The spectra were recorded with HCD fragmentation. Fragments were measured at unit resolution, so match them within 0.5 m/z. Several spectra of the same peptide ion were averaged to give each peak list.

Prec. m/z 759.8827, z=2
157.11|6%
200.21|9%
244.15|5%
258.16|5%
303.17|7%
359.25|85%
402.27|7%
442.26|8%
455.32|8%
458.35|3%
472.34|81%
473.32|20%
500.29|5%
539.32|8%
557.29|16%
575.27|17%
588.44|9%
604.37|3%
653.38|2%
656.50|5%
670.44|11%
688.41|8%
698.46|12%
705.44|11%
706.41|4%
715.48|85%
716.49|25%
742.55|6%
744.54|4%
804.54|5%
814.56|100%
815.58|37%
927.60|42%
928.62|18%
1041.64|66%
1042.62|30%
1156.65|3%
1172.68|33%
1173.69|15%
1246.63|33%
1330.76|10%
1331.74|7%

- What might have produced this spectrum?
  TSGTMNLVQDLPSR
Certainty: 99%

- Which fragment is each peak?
  y1-H2O 157.11; y2-H2O 244.15; y3 359.25; y4 472.34; y4 M+1 473.32; b6-NH3 575.27; b7-NH3 688.41; y6-NH3 698.46; b7 705.44; b7 M+1 706.41; y6 715.48; y6 M+1 716.49; b8 804.54; y7 814.56; y7 M+1 815.58; y8 927.60; y8 M+1 928.62; y9 1041.64; y9 M+1 1042.62; y10 1172.68; y10 M+1 1173.69; y12 1330.76; y12 M+1 1331.74